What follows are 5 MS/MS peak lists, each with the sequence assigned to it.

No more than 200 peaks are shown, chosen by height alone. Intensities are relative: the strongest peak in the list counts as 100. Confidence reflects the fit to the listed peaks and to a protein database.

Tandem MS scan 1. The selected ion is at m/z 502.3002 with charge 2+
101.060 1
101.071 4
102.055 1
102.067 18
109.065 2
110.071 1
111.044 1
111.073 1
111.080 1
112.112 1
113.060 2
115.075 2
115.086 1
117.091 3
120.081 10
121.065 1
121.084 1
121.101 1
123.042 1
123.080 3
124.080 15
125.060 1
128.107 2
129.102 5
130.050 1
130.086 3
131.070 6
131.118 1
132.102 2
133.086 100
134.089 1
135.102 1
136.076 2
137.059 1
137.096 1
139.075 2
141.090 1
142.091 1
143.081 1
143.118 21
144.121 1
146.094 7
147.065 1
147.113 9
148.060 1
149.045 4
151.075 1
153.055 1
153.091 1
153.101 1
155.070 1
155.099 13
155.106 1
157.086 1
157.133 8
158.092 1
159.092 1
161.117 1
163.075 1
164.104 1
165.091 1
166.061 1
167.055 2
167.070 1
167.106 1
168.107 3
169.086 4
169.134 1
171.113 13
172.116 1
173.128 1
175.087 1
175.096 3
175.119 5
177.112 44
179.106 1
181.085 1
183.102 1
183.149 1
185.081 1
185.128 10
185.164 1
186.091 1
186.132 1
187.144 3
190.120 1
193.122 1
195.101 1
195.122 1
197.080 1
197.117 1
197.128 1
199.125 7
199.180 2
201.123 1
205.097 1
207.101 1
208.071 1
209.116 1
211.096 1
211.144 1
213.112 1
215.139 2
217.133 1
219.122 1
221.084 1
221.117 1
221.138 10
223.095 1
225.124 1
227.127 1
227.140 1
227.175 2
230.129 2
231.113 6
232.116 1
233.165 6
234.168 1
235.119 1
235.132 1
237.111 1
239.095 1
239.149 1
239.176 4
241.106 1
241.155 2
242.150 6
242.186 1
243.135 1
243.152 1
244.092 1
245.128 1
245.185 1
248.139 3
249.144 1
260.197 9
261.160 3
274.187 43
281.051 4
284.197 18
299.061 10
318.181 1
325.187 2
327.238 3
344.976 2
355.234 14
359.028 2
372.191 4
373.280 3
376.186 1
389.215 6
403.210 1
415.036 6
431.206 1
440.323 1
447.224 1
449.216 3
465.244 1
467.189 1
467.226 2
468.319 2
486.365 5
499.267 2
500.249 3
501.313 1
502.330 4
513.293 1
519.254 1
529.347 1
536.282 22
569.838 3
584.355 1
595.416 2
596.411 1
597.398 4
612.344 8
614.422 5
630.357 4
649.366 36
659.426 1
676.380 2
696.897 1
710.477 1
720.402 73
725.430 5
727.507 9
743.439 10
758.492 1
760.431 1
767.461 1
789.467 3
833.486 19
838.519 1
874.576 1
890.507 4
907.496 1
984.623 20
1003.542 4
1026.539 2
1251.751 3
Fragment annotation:
175.119 y1 +R
274.187 y2 +V
389.215 y3 +D
536.282 y4 +F
649.366 y5 +I
325.187 y5^2+
720.402 y6 +A
833.486 y7 +I
171.113 b2 +GL
284.197 b3 +I
355.234 b4 +A
468.319 b5 +I
158.092 y1-17
372.191 y3-17
519.254 y4-17
153.101 b2-18
143.118 a2
327.238 a4
440.323 a5
376.186 internal-IFD
447.224 internal-AIFD
120.081 Imm-F
121.084 Imm-F isotope
144.121 a2 isotope
172.116 b2 isotope
Top candidate: GLIAIFDVR
Assignment confidence: high, 99%
Calculated mass: 1002.5862 Da; Measured neutral mass: 1002.586 Da

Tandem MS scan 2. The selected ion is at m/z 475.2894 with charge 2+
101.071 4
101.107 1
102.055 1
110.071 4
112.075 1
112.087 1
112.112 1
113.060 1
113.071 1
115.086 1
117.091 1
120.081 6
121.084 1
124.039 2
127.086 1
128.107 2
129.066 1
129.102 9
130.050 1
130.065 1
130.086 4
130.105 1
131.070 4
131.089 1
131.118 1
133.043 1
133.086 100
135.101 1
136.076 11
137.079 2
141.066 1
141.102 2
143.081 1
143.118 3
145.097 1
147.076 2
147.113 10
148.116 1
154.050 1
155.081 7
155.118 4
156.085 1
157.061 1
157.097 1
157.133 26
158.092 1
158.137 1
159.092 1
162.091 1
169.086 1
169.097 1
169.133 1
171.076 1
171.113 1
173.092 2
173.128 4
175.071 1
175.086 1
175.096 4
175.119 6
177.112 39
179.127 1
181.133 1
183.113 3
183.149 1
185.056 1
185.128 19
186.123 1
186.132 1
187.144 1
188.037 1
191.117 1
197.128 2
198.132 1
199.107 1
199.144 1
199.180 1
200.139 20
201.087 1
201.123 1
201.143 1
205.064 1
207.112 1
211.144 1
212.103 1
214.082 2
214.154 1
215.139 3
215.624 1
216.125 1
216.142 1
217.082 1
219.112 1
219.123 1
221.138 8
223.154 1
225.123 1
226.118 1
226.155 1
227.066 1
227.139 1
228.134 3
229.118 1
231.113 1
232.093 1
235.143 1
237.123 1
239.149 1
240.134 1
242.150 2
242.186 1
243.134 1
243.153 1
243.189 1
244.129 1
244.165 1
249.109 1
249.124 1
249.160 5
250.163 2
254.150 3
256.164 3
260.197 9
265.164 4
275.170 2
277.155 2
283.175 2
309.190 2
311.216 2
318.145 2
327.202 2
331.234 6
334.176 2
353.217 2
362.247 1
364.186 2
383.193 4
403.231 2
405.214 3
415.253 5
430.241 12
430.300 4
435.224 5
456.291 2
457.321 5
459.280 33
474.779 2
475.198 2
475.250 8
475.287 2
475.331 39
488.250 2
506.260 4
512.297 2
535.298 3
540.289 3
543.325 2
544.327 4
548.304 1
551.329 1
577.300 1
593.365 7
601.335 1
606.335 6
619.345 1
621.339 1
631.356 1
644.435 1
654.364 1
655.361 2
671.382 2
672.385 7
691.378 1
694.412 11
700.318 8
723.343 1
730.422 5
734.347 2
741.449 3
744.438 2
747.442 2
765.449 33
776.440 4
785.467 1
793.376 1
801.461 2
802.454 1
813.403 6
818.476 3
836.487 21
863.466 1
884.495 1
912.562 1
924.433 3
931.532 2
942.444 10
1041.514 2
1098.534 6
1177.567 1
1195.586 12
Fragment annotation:
147.113 y1 +K
260.197 y2 +L
331.234 y3 +A
430.300 y4 +V
593.365 y5 +Y
694.412 y6 +T
765.449 y7 +A
836.487 y8 +A
185.128 b2 +LA
256.164 b3 +A
619.345 b6 +TYV
129.102 y1-18
130.086 y1-17
242.186 y2-18
747.442 y7-18
818.476 y8-18
601.335 b6-18
157.133 a2
475.287 precursor^2+
226.118 internal-AAT-18
244.129 internal-AAT
334.176 internal-YVA
364.186 internal-TYV
435.224 internal-ATYV
101.107 Imm-K
136.076 Imm-Y
131.089 y1-17 isotope
137.079 Imm-Y isotope
148.116 y1 isotope
158.137 a2 isotope
186.132 b2 isotope
Top candidate: LAATYVALK
Assignment confidence: high, 99%
Calculated mass: 948.5644 Da; Measured neutral mass: 948.564 Da

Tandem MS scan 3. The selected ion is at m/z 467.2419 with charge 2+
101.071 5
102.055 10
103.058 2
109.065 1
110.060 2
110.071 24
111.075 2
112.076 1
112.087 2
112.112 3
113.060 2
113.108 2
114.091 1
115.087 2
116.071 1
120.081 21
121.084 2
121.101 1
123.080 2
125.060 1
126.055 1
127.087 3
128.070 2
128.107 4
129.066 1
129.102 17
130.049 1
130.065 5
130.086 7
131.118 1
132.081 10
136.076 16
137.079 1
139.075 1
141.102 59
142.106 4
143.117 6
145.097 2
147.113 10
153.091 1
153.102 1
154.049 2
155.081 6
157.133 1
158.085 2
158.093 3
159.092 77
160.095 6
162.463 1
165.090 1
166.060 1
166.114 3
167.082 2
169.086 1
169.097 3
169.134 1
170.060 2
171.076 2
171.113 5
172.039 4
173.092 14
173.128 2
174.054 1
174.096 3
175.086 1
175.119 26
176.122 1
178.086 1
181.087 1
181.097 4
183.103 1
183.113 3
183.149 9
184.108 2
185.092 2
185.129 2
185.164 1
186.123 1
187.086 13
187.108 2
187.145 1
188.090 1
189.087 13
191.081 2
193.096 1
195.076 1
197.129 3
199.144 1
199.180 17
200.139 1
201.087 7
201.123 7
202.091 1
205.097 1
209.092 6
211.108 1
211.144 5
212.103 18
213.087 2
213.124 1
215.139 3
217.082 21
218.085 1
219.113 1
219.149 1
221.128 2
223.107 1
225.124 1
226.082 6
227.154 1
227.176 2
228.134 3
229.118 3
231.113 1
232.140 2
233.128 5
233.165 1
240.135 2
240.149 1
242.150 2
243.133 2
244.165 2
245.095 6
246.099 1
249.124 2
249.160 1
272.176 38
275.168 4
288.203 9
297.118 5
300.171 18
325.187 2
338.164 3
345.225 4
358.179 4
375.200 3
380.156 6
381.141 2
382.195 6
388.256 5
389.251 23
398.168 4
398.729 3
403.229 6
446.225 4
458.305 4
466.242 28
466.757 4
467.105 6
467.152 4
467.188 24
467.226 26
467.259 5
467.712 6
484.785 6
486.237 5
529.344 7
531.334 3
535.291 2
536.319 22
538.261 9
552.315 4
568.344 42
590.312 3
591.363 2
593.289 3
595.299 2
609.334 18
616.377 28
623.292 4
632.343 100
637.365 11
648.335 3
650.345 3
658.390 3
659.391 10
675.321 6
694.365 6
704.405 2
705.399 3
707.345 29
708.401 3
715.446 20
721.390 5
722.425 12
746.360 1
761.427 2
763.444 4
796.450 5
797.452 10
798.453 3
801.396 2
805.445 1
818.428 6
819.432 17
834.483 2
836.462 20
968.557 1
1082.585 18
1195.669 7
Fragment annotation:
175.119 y1 +R
288.203 y2 +L
389.251 y3 +T
536.319 y4 +F
637.365 y5 +T
708.401 y6 +A
226.082 b2 +(pyro)-QN
297.118 b3 +A
398.168 b4 +T
158.093 y1-17
380.156 b4-18
381.141 b4-17
101.071 Imm-Q
112.087 Imm-R-17
120.081 Imm-F
121.084 Imm-F isotope
176.122 y1 isotope
Top candidate: (pyro)-QNATFTLR
Assignment confidence: fairly high, 90%
Calculated mass: 932.4716 Da; Measured neutral mass: 932.469 Da

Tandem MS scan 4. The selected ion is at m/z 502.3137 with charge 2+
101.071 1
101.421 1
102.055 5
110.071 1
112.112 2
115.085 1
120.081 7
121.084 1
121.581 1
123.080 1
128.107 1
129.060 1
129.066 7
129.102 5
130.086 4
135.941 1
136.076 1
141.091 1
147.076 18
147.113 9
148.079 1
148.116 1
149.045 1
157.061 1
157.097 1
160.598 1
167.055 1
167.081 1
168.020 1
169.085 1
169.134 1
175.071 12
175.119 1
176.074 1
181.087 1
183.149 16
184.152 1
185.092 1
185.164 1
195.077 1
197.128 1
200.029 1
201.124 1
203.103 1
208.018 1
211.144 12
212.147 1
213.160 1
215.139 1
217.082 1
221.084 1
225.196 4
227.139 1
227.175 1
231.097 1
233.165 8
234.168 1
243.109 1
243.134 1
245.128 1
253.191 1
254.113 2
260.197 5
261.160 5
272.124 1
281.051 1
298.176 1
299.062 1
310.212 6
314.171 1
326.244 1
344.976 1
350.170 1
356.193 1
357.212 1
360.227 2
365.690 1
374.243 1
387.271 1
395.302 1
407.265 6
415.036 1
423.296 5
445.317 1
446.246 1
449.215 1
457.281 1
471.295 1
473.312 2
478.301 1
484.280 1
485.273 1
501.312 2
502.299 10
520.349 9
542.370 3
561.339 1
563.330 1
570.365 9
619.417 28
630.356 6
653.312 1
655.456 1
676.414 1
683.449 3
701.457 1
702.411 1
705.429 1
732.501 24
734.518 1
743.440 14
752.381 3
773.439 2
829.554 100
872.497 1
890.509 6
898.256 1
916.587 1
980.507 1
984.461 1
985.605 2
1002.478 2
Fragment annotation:
147.113 y1 +K
260.197 y2 +I
407.265 y3 +F
520.349 y4 +L
619.417 y5 +V
310.212 y5^2+
732.501 y6 +L
829.554 y7 +P
916.587 y8 +S
175.071 b2 +SS
272.124 b3 +P
484.280 b5 +LV
129.102 y1-18
130.086 y1-17
157.061 b2-18
254.113 b3-18
147.076 a2
157.097 internal-SP-28
167.081 internal-SP-18
183.149 internal-PL-28
185.092 internal-SP
185.164 internal-LV-28
211.144 internal-PL
213.160 internal-LV
233.165 internal-LF-28
261.160 internal-LF
298.176 internal-SPL
326.244 internal-LVL
360.227 internal-VLF
374.243 internal-LFI
423.296 internal-PLVL
473.312 internal-LVLF
570.365 internal-PLVLF
683.449 internal-PLVLFI
120.081 Imm-F
121.084 Imm-F isotope
148.079 a2 isotope
148.116 y1 isotope
176.074 b2 isotope
184.152 internal-PL-28 isotope
212.147 internal-PL isotope
234.168 internal-LF-28 isotope
Top candidate: SSPLVLFIK
Assignment confidence: high, 99%
Calculated mass: 1002.6114 Da; Measured neutral mass: 1002.613 Da

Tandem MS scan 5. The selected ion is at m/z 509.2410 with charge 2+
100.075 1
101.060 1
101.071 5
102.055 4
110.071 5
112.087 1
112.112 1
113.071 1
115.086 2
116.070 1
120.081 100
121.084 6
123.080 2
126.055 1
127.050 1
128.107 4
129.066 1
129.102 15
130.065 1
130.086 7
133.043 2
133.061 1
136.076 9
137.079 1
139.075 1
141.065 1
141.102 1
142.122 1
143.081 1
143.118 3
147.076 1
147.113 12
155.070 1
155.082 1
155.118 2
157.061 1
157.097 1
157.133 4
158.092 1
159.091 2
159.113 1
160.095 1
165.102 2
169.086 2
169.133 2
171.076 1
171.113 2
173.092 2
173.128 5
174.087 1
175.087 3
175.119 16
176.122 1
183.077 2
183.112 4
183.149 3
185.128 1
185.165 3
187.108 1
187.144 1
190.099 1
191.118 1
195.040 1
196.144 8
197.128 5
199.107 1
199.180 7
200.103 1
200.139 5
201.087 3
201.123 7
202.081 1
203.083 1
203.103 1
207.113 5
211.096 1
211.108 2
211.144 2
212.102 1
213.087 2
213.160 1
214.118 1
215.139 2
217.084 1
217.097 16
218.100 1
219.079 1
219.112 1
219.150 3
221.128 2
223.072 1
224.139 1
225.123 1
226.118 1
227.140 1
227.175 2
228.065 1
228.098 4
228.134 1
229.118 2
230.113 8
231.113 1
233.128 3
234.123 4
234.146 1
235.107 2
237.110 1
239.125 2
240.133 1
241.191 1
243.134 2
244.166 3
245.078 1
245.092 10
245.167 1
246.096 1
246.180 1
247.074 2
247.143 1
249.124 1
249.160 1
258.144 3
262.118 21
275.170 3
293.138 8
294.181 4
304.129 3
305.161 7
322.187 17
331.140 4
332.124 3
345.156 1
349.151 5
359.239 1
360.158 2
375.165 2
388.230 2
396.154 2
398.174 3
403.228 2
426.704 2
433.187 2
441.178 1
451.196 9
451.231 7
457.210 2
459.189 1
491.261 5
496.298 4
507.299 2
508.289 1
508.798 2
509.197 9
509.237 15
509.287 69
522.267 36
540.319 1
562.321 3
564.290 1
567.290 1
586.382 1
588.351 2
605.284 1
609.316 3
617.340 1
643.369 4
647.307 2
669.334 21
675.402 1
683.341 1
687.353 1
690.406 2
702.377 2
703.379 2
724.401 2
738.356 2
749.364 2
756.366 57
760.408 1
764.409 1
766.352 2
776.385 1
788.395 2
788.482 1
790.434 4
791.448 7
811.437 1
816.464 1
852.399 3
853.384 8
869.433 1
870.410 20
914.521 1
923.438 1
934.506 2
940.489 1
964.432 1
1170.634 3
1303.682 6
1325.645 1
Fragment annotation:
175.119 y1 +R
322.187 y2 +F
451.231 y3 +E
522.267 y4 +A
669.334 y5 +F
756.366 y6 +S
870.410 y7 +N
262.118 b2 +FN
349.151 b3 +S
158.092 y1-17
305.161 y2-17
738.356 y6-18
852.399 y7-18
853.384 y7-17
426.704 y7-18^2+
245.092 b2-17
331.140 b3-18
332.124 b3-17
234.123 a2
173.092 internal-AE-28
174.087 internal-NS-28
183.077 internal-AE-18
191.118 internal-FA-28
201.087 internal-AE
202.081 internal-NS
207.113 internal-SF-28
217.097 internal-SF-18
219.112 internal-FA
235.107 internal-SF
102.055 Imm-E
112.087 Imm-R-17
120.081 Imm-F
121.084 Imm-F isotope
176.122 y1 isotope
218.100 internal-SF-18 isotope
246.096 b2-17 isotope
Top candidate: FNSFAEFR
Assignment confidence: high, 99%
Calculated mass: 1016.4716 Da; Measured neutral mass: 1016.467 Da

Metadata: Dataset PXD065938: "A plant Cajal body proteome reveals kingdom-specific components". The specimen is from Nicotiana benthamiana. For digestion, trypsin was used. Fragment m/z values are singly charged equivalents where a charge could be assigned, and as recorded otherwise.